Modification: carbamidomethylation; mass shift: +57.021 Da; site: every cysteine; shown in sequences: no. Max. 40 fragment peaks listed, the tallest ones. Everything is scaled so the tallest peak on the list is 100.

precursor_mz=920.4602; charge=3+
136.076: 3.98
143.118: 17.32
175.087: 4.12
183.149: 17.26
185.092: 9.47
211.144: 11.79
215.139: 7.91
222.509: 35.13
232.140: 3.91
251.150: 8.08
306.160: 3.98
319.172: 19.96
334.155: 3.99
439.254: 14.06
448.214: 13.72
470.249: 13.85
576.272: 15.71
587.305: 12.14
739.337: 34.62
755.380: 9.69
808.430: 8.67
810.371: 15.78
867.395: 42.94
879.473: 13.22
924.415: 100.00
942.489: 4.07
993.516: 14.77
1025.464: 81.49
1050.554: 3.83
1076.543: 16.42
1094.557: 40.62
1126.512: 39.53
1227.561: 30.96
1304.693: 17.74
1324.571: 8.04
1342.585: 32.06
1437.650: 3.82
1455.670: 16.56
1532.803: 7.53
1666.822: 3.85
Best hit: GISTQALHANTPILDTTTGGAYQESGR, probability 99%
Mods: none
Formula: C116H187N35O43
Monoisotopic mass: 2758.3522 Da
Matched intensity: 87%
Backbone bonds with an ion: 17 of 26
Protein: Alpha-galactosidase (KK1_019953, A0A151U8X5)
Residues: 143-169
Taxon: Cajanus cajan
Fragment matches: y9 (924.415) | y10 (1025.464) | y8 (867.395) | b11 (1094.557) | y11 (1126.512) | y6 (739.337) | y13 (1342.585) | y12 (1227.561) | y3 (319.172) | b13 (1304.693) | a2 (143.118) | int(PI-CO) (183.149) | y14 (1455.670) | b11-H2O (1076.543) | y7 (810.371) | y5 (576.272) | b10 (993.516) | int(PILD) (439.254) | y4 (448.214) | b9 (879.473) | b12-H2O²⁺ (587.305) | int(PI) (211.144) | b8 (808.430) | int(LH) (251.150) | y13-H2O (1324.571) | b15 (1532.803) | imm Y (136.076) | y2 (232.140) | y14-H2O (1437.650)

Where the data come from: Sample species: Cajanus cajan. Protein cleavage by trypsin. Instrument = Q Exactive HF.